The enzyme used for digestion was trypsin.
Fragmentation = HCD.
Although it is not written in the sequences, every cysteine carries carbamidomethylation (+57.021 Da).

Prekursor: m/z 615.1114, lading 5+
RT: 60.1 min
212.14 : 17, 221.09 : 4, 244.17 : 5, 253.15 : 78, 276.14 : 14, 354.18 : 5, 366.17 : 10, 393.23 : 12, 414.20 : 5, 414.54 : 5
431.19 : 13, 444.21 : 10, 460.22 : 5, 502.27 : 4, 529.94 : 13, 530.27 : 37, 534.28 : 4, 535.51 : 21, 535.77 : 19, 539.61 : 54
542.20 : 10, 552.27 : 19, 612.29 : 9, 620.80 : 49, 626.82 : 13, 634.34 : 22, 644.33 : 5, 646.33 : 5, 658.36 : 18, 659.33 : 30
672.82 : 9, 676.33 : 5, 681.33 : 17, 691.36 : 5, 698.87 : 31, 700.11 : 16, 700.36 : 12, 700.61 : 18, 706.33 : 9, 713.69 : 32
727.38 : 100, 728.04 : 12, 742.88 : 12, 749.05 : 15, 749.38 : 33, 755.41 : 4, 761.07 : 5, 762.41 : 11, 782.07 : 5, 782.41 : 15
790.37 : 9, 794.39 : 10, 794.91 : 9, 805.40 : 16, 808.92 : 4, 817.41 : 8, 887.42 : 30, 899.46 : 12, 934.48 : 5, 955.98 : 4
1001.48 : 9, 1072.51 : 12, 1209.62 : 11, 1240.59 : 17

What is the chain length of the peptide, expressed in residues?
A total of 27 residues.

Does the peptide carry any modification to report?
Yes. To be listed: oxidation on M1.

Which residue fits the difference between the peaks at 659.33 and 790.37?
With a residue mass of 131.04, methionine (M) matches the gap of 131.04.

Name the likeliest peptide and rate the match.
M(+15.99)KPGFEVKPPELDPLHPAANPMEHFAR (prob. 99%)

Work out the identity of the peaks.
393.23: y3
659.33: y5
790.37: y6
887.42: y7
444.21: y7++
1001.48: y8
1072.51: y9
1240.59: y11
620.80: y11++
414.20: y11+++
794.39: y14++
529.94: y14+++
681.33: y18+++
713.69: y19+++
276.14: b2
706.33: b6
805.40: b7
742.88: b13++
612.29: y11-NH3++
899.46: y16-H2O++
212.14: b2-CH4SO
782.41: b14-H2O++
955.98: b17-H2O++
354.18: internal PAAN
431.19: internal PGFE
552.27: internal PPELD
658.36: internal PGFEVK
414.54: y11+++ isotope

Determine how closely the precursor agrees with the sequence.
Compared with the calculated m/z (615.1104), the error amounts to +1.6 ppm.

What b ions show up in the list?
b2, b6, b7 and b13.